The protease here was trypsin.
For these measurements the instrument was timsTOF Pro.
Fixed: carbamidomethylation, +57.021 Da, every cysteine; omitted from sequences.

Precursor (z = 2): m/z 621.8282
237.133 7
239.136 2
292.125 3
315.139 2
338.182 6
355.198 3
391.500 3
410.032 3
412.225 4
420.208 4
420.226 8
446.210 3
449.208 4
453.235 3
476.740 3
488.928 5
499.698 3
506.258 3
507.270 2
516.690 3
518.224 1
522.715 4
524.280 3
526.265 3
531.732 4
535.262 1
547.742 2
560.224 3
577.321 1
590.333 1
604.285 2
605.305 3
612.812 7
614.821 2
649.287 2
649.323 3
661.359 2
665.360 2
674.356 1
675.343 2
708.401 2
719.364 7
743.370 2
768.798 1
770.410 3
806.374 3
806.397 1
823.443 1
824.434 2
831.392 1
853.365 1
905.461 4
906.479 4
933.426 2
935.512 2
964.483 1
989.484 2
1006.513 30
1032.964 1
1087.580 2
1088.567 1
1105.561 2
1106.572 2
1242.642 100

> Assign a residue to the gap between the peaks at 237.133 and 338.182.
Here the gap is 101.049, a match for threonine (T) with its residue mass of 101.048.

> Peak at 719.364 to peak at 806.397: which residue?
A difference of 87.033 is observed; it matches serine (S), residue mass 87.032.

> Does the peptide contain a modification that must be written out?
Negative.

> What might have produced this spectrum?
HVTVSALDGSTR, probability 99%

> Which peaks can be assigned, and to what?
{"237.133": "b2", "338.182": "b3", "453.235": "y9++", "518.224": "y5-NH3", "524.280": "b5", "612.812": "precursor-H2O++", "708.401": "b7", "719.364": "y7", "806.397": "y8", "905.461": "y9", "989.484": "y10-NH3", "1006.513": "y10", "1087.580": "y11-H2O", "1088.567": "y11-NH3", "1242.642": "precursor"}

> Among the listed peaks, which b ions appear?
b2, b3, b5 and b7.

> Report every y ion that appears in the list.
y7, y8, y9 and y10.

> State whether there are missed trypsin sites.
No missed cleavages.

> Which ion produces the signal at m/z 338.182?
What appears at m/z 338.182 is b3, namely the first 3 residues (HVT), charge 1+.